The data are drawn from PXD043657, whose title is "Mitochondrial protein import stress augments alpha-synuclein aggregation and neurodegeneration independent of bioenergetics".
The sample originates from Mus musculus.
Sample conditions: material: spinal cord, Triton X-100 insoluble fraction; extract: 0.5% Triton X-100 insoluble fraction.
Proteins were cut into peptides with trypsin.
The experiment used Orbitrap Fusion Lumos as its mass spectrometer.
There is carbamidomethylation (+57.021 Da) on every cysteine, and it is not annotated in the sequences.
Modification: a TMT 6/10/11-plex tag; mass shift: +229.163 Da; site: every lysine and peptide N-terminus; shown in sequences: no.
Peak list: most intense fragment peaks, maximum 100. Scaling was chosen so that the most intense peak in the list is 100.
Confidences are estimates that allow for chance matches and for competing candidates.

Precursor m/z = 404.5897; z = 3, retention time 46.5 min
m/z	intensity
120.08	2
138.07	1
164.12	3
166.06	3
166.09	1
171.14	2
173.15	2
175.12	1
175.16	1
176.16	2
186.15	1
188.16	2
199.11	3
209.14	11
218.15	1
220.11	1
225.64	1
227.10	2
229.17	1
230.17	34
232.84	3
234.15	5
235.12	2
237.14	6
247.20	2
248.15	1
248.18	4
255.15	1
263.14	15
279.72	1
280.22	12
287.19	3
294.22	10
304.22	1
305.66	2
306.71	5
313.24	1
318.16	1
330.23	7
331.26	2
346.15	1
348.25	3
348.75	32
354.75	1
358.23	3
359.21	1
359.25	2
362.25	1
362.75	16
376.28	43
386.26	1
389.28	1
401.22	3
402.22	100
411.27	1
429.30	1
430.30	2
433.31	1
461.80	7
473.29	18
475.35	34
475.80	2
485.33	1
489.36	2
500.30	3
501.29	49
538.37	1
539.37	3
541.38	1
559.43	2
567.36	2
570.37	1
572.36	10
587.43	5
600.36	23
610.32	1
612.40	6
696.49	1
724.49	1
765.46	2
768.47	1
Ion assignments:
  376.28 y1
  475.35 y2
  612.40 y3
  306.71 y3 2+
  287.19 b1
  402.22 b2
  501.29 b3
  600.36 b4
  359.25 y1-NH3
  473.29 a3
  572.36 a4
  209.14 int VH-CO
  237.14 int VH
  230.17 whole tag
Sequence: GDVVHVK 0.99
Mods: only the fixed ones | Elemental formula: C49[13C]8H96N12[15N]2O14 | Monoisotopic mass: 1210.7440 Da | Explained intensity: 62% | Bond coverage: 6 of 6 | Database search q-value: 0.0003 | From protein: Inorganic pyrophosphatase 2, mitochondrial (Ppa2, Q91VM9) | Position in protein: 176-182 | Taxon: Mus musculus | Stretches of unproven order: none